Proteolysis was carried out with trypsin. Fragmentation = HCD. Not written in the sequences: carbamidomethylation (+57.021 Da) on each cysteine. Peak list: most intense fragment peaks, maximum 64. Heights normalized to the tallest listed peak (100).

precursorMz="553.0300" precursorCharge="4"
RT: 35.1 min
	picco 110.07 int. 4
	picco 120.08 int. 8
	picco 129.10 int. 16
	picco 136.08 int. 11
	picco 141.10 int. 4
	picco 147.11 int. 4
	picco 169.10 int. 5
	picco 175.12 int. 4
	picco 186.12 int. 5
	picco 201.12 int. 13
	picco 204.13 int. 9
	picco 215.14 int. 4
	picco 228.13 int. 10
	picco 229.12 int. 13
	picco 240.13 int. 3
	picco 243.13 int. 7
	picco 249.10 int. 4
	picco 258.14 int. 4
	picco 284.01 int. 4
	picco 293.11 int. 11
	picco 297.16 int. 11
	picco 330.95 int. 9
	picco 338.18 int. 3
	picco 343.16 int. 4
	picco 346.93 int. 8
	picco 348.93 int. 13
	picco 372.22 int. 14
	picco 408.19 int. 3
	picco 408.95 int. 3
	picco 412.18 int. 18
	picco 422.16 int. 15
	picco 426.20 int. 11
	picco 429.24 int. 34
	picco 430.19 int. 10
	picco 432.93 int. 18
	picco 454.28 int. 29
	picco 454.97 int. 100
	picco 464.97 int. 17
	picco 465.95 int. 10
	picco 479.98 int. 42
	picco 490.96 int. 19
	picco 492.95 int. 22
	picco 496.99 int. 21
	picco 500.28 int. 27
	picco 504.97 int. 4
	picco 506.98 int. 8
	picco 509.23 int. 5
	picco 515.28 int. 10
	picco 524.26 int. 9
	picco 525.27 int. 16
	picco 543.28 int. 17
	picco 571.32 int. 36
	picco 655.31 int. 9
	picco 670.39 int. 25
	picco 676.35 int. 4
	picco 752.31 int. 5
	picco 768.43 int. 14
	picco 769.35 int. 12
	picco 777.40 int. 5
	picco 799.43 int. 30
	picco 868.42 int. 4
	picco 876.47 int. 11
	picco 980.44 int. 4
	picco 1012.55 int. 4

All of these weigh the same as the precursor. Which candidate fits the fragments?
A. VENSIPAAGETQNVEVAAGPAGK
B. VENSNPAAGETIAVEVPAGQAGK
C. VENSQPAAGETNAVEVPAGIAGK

A. A count of matched b and y ions gives 13 for A, 5 for B and 6 for C.

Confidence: very high, 99%
Fragment annotation: 147.11 [y1] | 204.13 [y2] | 372.22 [y4] | 429.24 [y5] | 500.28 [y6] | 571.32 [y7] | 670.39 [y8] | 799.43 [y9] | 1012.55 [y11] | 229.12 [b2] | 343.16 [b3] | 430.19 [b4] | 543.28 [b5] | 129.10 [y1-H2O] | 186.12 [y2-H2O] | 258.14 [y3-NH3] | 412.18 [b4-H2O] | 525.27 [b5-H2O] | 201.12 [a2] | 515.28 [a5] | 240.13 [int(PAA)] | 297.16 [int(PAAG)] | 426.20 [int(PAAGE)]